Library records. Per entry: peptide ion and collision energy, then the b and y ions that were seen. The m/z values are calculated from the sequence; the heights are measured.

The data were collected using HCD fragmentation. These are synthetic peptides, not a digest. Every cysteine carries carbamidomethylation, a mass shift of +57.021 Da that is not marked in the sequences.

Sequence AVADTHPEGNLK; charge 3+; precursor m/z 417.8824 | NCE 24
147.1128	1 y1
171.1128	12 b2
242.1499	1 b3
260.1969	1 y2
329.1819	1 y6²⁺
357.1768	1 b4
374.2398	1 y3
397.7114	3 y7²⁺
431.2613	1 y4
448.2352	9 y8²⁺
458.2245	1 b5
505.7487	6 y9²⁺
541.2673	100 y10²⁺
590.8015	6 y11²⁺
595.2834	1 b6
657.3566	7 y6
794.4155	1 y7
895.4632	1 y8

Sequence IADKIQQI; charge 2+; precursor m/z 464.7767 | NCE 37
132.1019	46 y1
185.1284	54 b2
260.1605	23 y2
300.1554	16 b3
388.2191	17 y3
428.2504	100 b4
501.3031	3 y4
541.3344	25 b5
629.3981	12 y5
669.3930	18 b6
744.4250	22 y6
797.4516	6 b7
815.4622	31 y7

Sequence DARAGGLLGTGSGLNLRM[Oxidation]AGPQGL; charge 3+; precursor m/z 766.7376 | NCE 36
132.1019	45 y1
187.0713	11 b2
189.1234	45 y2
317.1819	11 y3
343.1725	9 b3
377.7140	7 b8²⁺
406.2247	9 b9²⁺
414.2347	43 y4
456.7485	15 b10²⁺
471.2562	22 y5
485.2592	7 b11²⁺
528.2525	21 b6
528.7753	7 b12²⁺
557.2860	8 b13²⁺
593.3240	6 y11²⁺
641.3365	100 b7
754.4206	67 b8
805.4421	46 b17²⁺
811.4421	60 b9
829.4382	11 y17²⁺
845.4298	22 y8
878.9598	21 b18²⁺
912.4897	19 b10
914.4783	24 b19²⁺
914.4909	24 y19²⁺
942.9891	87 b20²⁺
943.0016	87 y20²⁺
958.5139	14 y9
969.5112	19 b11
991.5154	11 b21²⁺
1055.5447	12 b22²⁺
1056.5432	11 b12
1072.5568	17 y10
1113.5647	37 b13
1340.6917	8 b15

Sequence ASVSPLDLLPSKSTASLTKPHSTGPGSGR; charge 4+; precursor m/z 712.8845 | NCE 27
159.0764	16 b2
175.1190	8 y1
258.1448	10 b3
345.1768	23 b4
476.7334	6 y10²⁺
530.2681	4 y6
590.3149	6 y18³⁺
591.3047	3 y12²⁺
619.3256	3 y19³⁺
631.3158	5 y7
651.6765	29 y20³⁺
670.3406	9 b7
689.3712	25 y21³⁺
691.3628	22 y14²⁺
718.3478	6 y8
726.8813	6 y15²⁺
727.0659	8 y22³⁺
765.4081	22 y23³⁺
777.4052	7 y16²⁺
777.9223	4 b16²⁺
803.1028	10 y24³⁺
820.9212	6 y17²⁺
835.4537	100 y25³⁺
855.4067	5 y9
864.4644	68 y26³⁺
884.9686	6 y18²⁺
884.9882	6 b18²⁺
897.4872	17 y27³⁺
926.4979	7 y28³⁺
928.4847	10 y19²⁺
952.4595	15 y10
977.0110	37 y20²⁺
1033.5531	6 y21²⁺